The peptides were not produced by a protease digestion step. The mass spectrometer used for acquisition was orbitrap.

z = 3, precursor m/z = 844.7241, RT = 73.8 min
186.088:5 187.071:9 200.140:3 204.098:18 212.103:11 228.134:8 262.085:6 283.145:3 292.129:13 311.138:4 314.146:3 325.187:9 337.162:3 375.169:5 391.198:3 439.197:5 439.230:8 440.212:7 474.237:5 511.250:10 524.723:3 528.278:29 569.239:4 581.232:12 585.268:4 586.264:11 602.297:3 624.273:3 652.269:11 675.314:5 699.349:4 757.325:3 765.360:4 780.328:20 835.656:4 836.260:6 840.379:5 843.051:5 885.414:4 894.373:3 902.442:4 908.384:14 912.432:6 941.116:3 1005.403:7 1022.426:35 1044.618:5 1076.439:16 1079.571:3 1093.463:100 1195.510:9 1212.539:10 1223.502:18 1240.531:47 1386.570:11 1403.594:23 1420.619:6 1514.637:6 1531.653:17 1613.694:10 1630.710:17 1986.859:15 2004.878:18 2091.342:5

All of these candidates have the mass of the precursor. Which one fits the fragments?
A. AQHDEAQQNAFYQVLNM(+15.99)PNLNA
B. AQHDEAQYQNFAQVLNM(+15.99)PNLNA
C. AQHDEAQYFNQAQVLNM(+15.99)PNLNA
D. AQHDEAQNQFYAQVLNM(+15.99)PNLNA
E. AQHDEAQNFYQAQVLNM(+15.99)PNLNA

Answer: A
The matched b and y ions number 16 for A, 12 for B, 12 for C, 14 for D and 13 for E.

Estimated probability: 0.99
Annotation: 186.09 [y2-H2O]; 187.07 [y2-NH3]; 200.14 [internal-QV-CO]; 204.10 [y2]; 212.10 [internal-PN]; 228.13 [internal-QV]; 262.09 [internal-NM(+15.99)]; 283.15 [internal-FY-CO]; 292.13 [internal-YQ]; 311.14 [internal-FY]; 314.15 [internal-QNA]; 325.19 [internal-PNL]; 337.16 [b3]; 375.17 [internal-LNM(+15.99)]; 391.20 [internal-YQV]; 439.20 [internal-FYQ]; 439.23 [internal-PNLN]; 474.24 [internal-VLNM(+15.99)]; 511.25 [y5-NH3]; 528.28 [y5]; 581.23 [b5]; 624.27 [a6]; 652.27 [b6]; 675.31 [y6]; 757.33 [b13-H2O++]; 780.33 [b7]; 885.41 [y8-NH3]; 902.44 [y8]; 908.38 [b8]; 1005.40 [b9-NH3]; 1022.43 [b9]; 1076.44 [b10-NH3]; 1093.46 [b10]; 1212.54 [a11]; 1223.50 [b11-NH3]; 1240.53 [b11]; 1386.57 [b12-NH3]; 1403.59 [b12]; 1514.64 [b13-NH3]; 1531.65 [b13]; 1613.69 [b14-NH3]; 1630.71 [b14]; 1986.86 [b17-H2O]; 2004.88 [b17]